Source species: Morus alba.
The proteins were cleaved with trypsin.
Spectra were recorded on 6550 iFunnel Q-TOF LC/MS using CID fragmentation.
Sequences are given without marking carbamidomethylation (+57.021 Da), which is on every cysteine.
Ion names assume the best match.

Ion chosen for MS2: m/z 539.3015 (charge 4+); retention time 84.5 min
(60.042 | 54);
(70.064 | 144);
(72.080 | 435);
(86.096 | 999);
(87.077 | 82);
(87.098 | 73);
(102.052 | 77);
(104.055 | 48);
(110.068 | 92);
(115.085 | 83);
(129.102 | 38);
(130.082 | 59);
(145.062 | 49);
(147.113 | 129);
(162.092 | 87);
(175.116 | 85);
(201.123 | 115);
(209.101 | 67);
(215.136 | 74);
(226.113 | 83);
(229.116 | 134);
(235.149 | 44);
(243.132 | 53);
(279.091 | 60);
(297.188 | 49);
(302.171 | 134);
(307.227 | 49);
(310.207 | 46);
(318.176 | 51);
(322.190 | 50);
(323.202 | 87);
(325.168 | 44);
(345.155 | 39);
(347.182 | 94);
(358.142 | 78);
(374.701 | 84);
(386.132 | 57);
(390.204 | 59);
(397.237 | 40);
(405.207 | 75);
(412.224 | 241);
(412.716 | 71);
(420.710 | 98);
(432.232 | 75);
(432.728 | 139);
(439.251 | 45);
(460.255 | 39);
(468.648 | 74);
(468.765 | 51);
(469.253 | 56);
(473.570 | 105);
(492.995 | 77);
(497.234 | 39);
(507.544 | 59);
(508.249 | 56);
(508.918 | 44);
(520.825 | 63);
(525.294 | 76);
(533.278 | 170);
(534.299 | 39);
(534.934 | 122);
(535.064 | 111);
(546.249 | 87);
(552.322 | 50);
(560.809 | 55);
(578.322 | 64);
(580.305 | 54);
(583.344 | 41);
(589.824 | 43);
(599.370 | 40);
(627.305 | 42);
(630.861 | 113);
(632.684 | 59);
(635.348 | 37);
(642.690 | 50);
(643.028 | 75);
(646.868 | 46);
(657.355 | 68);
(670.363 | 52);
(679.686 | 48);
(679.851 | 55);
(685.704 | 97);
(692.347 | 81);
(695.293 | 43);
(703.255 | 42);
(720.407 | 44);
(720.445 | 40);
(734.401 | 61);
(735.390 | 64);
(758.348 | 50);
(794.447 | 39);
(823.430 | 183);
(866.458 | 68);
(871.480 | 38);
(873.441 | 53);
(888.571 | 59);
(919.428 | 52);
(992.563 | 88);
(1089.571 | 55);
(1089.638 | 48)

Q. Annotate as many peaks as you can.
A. 147.113 -> y1 +K | 627.305 -> y5 | 823.430 -> y7 +PV | 412.224 -> y7²⁺ | 468.765 -> y8²⁺ +L | 533.278 -> y9²⁺ +E | 589.824 -> y10²⁺ +I | 871.480 -> y15²⁺ | 642.690 -> y17³⁺ +IA | 685.704 -> y18³⁺ +E | 229.116 -> b2 +VE | 432.232 -> b8²⁺ | 1089.638 -> b10 +LI | 129.102 -> y1-H2O | 460.255 -> y8-NH3²⁺ | 794.447 -> y14-NH3²⁺ | 201.123 -> a2 | 70.064 -> P immonium | 72.080 -> V immonium | 86.096 -> L/I immonium | 110.068 -> H immonium | 87.098 -> L/I immonium isotope | 643.028 -> y17³⁺ isotope

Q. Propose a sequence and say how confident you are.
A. VEIAHIAELIELPVDHVEK
Estimated probability: 0.99

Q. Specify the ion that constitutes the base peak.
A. The peak at m/z 86.096 is L/I immonium: the immonium ion of leucine or isoleucine.